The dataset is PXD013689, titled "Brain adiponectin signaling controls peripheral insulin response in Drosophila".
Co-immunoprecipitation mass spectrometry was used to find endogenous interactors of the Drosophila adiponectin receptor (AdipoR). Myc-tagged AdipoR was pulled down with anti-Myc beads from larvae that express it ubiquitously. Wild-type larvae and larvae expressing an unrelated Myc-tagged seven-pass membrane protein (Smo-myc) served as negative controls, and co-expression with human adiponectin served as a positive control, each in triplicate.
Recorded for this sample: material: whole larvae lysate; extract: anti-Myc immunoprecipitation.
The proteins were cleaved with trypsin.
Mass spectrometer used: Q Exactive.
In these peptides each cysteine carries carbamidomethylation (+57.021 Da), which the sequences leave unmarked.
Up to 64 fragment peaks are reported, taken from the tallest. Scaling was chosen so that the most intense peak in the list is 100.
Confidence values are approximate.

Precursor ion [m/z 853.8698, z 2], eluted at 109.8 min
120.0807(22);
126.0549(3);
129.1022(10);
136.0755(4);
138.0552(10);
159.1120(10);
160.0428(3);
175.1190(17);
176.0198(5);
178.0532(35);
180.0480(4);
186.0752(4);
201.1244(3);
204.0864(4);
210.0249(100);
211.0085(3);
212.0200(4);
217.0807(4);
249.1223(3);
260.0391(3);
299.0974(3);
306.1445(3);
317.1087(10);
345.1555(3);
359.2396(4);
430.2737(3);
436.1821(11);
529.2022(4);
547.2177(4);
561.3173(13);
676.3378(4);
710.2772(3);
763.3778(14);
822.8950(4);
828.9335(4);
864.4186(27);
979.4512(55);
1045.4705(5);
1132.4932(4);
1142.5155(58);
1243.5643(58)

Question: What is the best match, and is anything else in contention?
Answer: SDGGFTYDTSDMAAIR
Reliability: very high
Other possibilities: none

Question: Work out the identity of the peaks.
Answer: immonium F at 120.0807, immonium Y at 136.0755, y_1 at 175.1190, int. DT at 217.0807, int. FT at 249.1223, b_4-H2O at 299.0974, int. GFT at 306.1445, b_4 at 317.1087, y_3 at 359.2396, y_4 at 430.2737, b_6-H2O at 547.2177, y_5 at 561.3173, y_6 at 676.3378, b_7-H2O at 710.2772, y_7 at 763.3778, y_8 at 864.4186, y_9 at 979.4512, y_10 at 1142.5155, y_11 at 1243.5643

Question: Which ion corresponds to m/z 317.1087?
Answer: The peak at m/z 317.1087 is assigned to b_4, which represents the first 4 residues (SDGG), charge 1+.

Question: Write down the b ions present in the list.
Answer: b4.